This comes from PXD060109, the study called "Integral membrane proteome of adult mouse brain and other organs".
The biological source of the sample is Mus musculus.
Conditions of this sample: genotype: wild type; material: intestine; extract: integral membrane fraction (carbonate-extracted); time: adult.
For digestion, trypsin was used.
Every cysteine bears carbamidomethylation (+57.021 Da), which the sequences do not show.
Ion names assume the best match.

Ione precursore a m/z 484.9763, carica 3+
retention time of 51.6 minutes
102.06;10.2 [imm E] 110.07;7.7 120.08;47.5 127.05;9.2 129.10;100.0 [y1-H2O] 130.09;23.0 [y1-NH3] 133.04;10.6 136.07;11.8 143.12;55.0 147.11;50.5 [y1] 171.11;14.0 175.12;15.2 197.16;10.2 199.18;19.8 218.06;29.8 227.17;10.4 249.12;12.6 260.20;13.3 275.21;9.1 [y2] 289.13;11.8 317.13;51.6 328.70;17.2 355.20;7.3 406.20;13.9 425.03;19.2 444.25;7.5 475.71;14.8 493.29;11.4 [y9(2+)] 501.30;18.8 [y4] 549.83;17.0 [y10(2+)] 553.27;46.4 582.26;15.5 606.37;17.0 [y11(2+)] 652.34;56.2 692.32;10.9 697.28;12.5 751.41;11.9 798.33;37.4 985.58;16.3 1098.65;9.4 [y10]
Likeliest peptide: KLILGGLEKPEKK, very strong
Elemental formula: C67H121N17O18
Matched intensity: 30%
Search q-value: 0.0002
Protein match: Microsomal triglyceride transfer protein large subunit (Mttp, O08601)
Position in protein: 455-467
Protein's organism: Mus musculus
Precursor neutral mass: 1451.907 Da
Order taken from the database: K1-L2, G5-K9, P10-E11